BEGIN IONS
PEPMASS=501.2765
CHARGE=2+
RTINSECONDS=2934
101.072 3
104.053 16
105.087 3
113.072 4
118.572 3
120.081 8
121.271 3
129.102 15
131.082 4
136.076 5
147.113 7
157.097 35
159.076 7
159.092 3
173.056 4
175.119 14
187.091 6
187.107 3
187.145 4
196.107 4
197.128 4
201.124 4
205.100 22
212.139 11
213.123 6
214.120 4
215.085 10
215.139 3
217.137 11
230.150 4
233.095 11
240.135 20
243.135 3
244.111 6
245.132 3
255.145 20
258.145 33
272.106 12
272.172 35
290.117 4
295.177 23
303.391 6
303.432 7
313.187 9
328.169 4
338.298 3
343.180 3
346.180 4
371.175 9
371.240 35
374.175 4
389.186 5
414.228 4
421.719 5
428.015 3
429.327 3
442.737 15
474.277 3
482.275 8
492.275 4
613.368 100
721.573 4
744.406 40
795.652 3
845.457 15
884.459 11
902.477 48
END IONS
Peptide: VGTMIEVPR (high)
PTMs: none
Elemental formula: C43H76N12O13S
Precursor mass error: +0.9 ppm
Share of listed intensity explained: 78%
Bond coverage: 7 of 8
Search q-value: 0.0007
Neutral mass: 1000.538 Da
Order not fixed by the main ion series: I5-E6
Peak identities:
y_1+ 175.119
y_2+ 272.172
y_3+ 371.240
y_5+ 613.368
y_6+ 744.406
y_7+ 845.457
y_8+ 902.477
b_2+ 157.097
b_3+ 258.145
b_4+ 389.186
y_2-NH3+ 255.145
y_4-H2O+ 482.275
y_7-H2O++ 414.228
y_8-H2O+ 884.459
y_8-H2O++ 442.737
b_3-H2O+ 240.135
b_4-H2O+ 371.175
a_2+ 129.102
a_3+ 230.150
precursor-H2O++ 492.275
internal-GT-CO 131.082
internal-GT 159.076
internal-VP 197.128
internal-TM-CO 205.100
internal-TM-H2O 215.085
internal-IE-CO 215.139
internal-MI-CO 217.137
internal-TM 233.095
internal-IE 243.135
internal-MI 245.132
internal-GTM-H2O 272.106
internal-GTM 290.117
internal-TMI-H2O 328.169
internal-TMI 346.180
internal-MIE 374.175
imm(M) 104.053

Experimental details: Cleaved with trypsin. MS/MS fragmentation: HCD.